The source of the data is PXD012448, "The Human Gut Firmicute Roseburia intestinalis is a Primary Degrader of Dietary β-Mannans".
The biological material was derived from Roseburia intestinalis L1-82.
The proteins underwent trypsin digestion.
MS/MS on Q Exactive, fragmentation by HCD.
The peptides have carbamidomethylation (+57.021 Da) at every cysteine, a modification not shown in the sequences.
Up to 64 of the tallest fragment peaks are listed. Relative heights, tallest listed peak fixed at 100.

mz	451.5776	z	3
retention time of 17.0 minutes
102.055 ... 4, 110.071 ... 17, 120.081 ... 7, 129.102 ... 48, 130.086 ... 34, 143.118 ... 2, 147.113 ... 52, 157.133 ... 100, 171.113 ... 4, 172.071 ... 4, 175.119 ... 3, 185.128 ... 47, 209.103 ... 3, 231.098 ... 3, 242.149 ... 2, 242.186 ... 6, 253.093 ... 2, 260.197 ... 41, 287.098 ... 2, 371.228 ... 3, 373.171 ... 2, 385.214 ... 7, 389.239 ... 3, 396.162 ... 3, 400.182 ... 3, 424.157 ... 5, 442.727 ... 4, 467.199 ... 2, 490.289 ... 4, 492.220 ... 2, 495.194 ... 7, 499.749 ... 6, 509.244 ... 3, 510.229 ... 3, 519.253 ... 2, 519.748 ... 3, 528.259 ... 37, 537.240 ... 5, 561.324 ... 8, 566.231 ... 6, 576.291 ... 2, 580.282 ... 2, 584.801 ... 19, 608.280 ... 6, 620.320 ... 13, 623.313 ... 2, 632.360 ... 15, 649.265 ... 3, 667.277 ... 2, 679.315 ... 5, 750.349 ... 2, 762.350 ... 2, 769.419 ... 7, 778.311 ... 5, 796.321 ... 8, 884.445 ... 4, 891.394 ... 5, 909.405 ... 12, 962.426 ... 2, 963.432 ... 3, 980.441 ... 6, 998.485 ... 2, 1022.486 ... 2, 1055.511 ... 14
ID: IAIGNDHAATELK
Posterior probability: 99%
Mods: none
Error: +1.0 ppm
Matched intensity: 83%
Bonds covered: 12 of 12
Precursor neutral mass: 1351.711 Da
Residues the ladder does not order: none
Annotation: 147.113: y1, 260.197: y2, 389.239: y3, 490.289: y4, 561.324: y5, 632.360: y6, 769.419: y7, 385.214: y7^2+, 884.445: y8, 442.727: y8^2+, 998.485: y9, 499.749: y9^2+, 1055.511: y10, 528.259: y10^2+, 584.801: y11^2+, 620.320: y12^2+, 185.128: b2, 129.102: y1-H2O, 130.086: y1-NH3, 242.186: y2-H2O, 371.228: y3-H2O, 519.253: y10-H2O^2+, 519.748: y10-NH3^2+, 576.291: y11-NH3^2+, 157.133: a2, 143.118: int(IG-CO), 171.113: int(IG), 172.071: int(GN), 209.103: int(HA), 231.098: int(TE), 242.149: int(AIG), 253.093: int(DH), 287.098: int(GND), 373.171: int(AATE), 400.182: int(IGND), 424.157: int(GNDH), 102.055: imm E, 110.071: imm H